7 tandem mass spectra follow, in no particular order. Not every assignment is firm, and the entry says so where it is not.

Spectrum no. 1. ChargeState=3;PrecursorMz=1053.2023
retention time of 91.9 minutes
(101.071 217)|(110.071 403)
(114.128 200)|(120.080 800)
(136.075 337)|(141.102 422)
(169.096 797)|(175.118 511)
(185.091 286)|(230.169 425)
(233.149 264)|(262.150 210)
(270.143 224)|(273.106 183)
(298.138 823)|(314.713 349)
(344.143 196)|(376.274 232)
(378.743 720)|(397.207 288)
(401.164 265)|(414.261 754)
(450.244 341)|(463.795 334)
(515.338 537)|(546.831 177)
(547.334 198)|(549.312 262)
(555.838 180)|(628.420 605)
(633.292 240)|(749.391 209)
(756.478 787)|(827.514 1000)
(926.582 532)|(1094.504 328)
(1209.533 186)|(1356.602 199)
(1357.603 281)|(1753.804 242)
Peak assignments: 175.118 y1 | 450.244 y3 | 549.312 y4 | 749.391 y6 | 1094.504 y9 | 1209.533 y10 | 1356.602 y11 | 515.338 b3 | 628.420 b4 | 756.478 b5 | 827.514 b6 | 926.582 b7 | 141.102 int AP-CO | 169.096 int AP | 298.138 int PAE | 397.207 int PAEV | 101.071 imm Q | 120.080 imm F | 230.169 cleaved tag | 1357.603 y11 iso1
Ranking:
* [TMT6plex]-LTALQAVTTFGAPAEVFDSEEAEVFQR isolated at M+2 (90%)
Intensity explained: 61%
Species: Mus musculus
Measured neutral mass: 3156.585 Da (M+2 peak)

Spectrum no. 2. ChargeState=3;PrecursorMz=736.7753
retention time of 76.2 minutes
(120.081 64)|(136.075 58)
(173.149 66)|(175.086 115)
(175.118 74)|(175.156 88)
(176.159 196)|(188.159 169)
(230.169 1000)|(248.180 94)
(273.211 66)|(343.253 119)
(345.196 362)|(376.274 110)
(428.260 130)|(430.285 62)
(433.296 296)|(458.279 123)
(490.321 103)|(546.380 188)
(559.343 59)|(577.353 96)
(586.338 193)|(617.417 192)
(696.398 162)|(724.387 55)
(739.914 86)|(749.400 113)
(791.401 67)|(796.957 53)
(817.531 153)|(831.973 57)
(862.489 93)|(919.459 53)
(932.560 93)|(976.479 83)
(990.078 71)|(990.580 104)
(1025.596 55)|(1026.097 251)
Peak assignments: 376.274 y1 | 433.296 y2 | 546.380 y3 | 617.417 y4 | 817.531 y6 | 932.560 y12++ | 345.196 b1 | 458.279 b2 | 586.338 b3 | 749.400 b4 | 862.489 b5 | 696.398 b7++ | 739.914 b8++ | 831.973 b10++ | 430.285 a2 | 136.075 imm Y | 230.169 cleaved tag
Ranking:
* [TMT6plex]-DIQYLK[TMT6plex]D[Carbamidomethyl]SLALGK[TMT6plex] (90%)
Intensity explained: 60%
Measured neutral mass: 2207.304 Da

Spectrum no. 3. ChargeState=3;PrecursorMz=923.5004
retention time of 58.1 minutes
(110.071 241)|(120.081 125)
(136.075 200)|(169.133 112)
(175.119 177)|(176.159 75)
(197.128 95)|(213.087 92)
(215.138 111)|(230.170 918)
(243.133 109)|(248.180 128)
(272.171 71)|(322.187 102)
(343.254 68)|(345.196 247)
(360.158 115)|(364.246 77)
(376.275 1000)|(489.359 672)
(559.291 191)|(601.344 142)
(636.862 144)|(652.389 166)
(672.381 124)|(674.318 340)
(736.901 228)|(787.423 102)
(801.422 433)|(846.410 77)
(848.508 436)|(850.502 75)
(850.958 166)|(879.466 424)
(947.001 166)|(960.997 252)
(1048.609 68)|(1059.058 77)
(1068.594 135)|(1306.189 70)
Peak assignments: 376.275 y1 | 489.359 y2 | 652.389 y3 | 848.508 y5 | 1068.594 y7 | 345.196 b1 | 559.291 b3 | 674.318 b4 | 601.344 b7++ | 636.862 b8++ | 672.381 b9++ | 736.901 b10++ | 801.422 b11++ | 850.958 b12++ | 879.466 b13++ | 960.997 b14++ | 1059.058 b16++ | 169.133 int PV-CO | 197.128 int PV | 360.158 int PVM[Dioxidation] | 136.075 imm Y | 230.170 cleaved tag
Ranking:
* [TMT6plex]-DVDDGLK[TMT6plex]AAEEVGYPVM[Dioxidation]IK[TMT6plex] (90%)
Intensity explained: 77%
Species: Mus musculus
Measured neutral mass: 2767.479 Da

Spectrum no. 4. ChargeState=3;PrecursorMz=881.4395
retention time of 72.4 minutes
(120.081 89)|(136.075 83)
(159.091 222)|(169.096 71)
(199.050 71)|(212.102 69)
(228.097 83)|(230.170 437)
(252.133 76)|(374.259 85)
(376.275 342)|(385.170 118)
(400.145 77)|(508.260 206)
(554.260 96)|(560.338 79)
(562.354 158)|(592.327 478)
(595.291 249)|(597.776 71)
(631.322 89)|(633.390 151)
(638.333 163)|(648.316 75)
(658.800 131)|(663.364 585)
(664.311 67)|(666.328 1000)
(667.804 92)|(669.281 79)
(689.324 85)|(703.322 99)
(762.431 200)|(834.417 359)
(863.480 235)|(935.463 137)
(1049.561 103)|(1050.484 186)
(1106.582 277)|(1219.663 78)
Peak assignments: 376.275 y1 | 562.354 y2 | 633.390 y3 | 762.431 y4 | 863.480 y5 | 1049.561 y6 | 1106.582 y7 | 1219.663 y8 | 508.260 b2 | 595.291 b3 | 666.328 b4 | 834.417 b6 | 935.463 b7 | 1050.484 b8 | 648.316 b4-H2O | 638.333 a4 | 169.096 int AP | 385.170 int PATD | 136.075 imm Y | 159.091 imm W | 230.170 cleaved tag
Ranking:
* [TMT6plex]-YDSAPATDGSGTALGWTEAWK[TMT6plex] (75%)
* anything else (25%)
Measured neutral mass: 2641.297 Da

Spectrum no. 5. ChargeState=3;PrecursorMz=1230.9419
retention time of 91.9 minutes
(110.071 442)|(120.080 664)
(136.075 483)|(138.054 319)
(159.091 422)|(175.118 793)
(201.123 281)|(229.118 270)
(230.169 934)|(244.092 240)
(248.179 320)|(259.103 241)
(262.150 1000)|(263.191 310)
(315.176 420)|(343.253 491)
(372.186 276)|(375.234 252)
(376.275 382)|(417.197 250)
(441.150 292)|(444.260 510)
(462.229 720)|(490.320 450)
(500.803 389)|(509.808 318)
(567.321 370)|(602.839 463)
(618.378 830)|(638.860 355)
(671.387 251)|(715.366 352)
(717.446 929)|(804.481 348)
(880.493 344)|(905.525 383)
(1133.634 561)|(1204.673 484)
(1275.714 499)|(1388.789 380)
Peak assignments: 175.118 y1 | 262.150 y2 | 375.234 y3 | 343.253 b1 | 490.320 b2 | 618.378 b3 | 717.446 b4 | 804.481 b5 | 905.525 b6 | 1133.634 b8 | 1204.673 b9 | 1275.714 b10 | 1388.789 b11 | 715.366 y6-CH4SO | 201.123 int LS | 229.118 int LD | 244.092 int DQ | 259.103 int SGN | 372.186 int LSGN | 417.197 int STLD | 462.229 int FQVS | 120.080 imm F | 230.169 cleaved tag
Ranking:
* [TMT6plex]-LFQVSTLDAALSGNLSGVEGFTTQEDQEM[Oxidation]LSR isolated at M+2 (85%)
* anything else (15%)
Intensity explained: 65%
Species: Mus musculus
Measured neutral mass: 3689.804 Da (M+2 peak)

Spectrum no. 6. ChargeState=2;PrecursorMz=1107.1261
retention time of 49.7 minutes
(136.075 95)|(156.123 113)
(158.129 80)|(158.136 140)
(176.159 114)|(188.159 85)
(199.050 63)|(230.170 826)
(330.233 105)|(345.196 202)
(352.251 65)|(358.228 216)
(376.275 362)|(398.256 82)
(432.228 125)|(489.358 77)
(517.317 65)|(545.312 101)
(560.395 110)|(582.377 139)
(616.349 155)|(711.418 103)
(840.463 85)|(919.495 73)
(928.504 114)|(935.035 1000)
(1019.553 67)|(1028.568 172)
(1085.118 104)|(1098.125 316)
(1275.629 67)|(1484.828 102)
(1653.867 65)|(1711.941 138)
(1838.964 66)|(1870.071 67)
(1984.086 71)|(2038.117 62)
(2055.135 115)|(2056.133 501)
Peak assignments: 376.275 y1 | 489.358 y2 | 560.395 y3 | 711.418 y4 | 840.463 y5 | 1484.828 y9 | 935.035 y13++ | 345.196 b1 | 432.228 b2 | 545.312 b3 | 616.349 b4 | 1653.867 b11 | 919.495 b13++ | 517.317 a3 | 1098.125 precursor-H2O++ | 230.170 cleaved tag
Ranking:
* [TMT6plex]-DSLALGK[TMT6plex]TEEEALK[TMT6plex] and a sodium ion in place of a proton (+21.982 Da), position not fixed by the fragments (90%)
Measured neutral mass: 2212.238 Da

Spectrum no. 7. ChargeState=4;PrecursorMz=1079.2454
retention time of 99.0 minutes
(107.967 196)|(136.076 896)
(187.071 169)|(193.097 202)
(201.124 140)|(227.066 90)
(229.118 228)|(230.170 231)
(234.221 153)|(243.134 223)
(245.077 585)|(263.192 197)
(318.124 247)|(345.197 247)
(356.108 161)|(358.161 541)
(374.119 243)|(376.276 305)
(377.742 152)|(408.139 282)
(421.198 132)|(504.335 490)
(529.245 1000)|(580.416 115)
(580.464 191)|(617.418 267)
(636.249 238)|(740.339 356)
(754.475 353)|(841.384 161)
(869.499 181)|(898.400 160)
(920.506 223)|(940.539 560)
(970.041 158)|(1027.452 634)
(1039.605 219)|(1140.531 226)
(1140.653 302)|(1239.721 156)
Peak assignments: -
Ranking: no confident match
Measured neutral mass: 4312.952 Da

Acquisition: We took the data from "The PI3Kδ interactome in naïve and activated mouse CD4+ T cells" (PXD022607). Sampled organism(s): Mus musculus. Sample conditions: material: CD4+ T cell blasts; extract: streptavidin affinity purification; mixed: p110δ-AviTag vs control pull-down, unstimulated vs TCR-stimulated. Digestion: trypsin. MS2 spectra: HCD, acquired on Q Exactive Plus.